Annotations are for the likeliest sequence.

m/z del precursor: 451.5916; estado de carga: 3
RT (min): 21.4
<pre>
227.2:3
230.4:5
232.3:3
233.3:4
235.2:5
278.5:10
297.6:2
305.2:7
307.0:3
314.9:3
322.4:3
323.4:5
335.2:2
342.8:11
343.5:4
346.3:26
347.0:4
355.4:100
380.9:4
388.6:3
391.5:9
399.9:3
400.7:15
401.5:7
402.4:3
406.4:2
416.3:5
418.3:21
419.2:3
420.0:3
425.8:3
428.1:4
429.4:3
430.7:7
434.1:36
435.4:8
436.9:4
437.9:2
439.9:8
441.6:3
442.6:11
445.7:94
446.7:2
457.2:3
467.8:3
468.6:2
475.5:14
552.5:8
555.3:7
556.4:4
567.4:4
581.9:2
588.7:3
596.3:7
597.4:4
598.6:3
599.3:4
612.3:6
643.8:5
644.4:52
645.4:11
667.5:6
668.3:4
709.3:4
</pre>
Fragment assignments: y4 = 475.5 | y5 +H = 612.3 | y6 +P = 709.3 | y6^2+ = 355.4 | b1 +[TMTpro]-I = 418.3 | b3 +PE = 644.4 | b5^2+ +PH = 439.9 | y6-18^2+ = 346.3 | p-18^3+ = 445.7 | b1 isotope = 419.2 | b3 isotope = 645.4
Top candidate: [TMTpro]-IPEPHTQAR (0.85)
Modified residues: a TMTpro tag on the N-terminus
Chemical formula: C53[13C]7H98N16[15N]2O17
Precursor mass error: -0.2 ppm
Matched intensity: 55%
Cleavages seen: 4 of 8
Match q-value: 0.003
Protein match: Protein AHNAK2 (AHNAK2, Q8IVF2)
Protein positions: 5525-5533
Measured neutral mass: 1351.753 Da

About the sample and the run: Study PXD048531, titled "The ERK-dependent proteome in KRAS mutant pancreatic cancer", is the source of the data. Source organism: Homo sapiens. The sample: material: cultured cells; health: pancreatic ductal adenocarcinoma (KRAS mutant); extract: total peptides (global proteome); multiplexed conditions: SCH772984 1 uM vs vehicle (DMSO), 1 h and 24 h; fraction: 16. Enzyme: trypsin. Instrument = Orbitrap Fusion Lumos; fragmentation = CID. Fragments were measured at unit resolution, so match them within 0.5 m/z.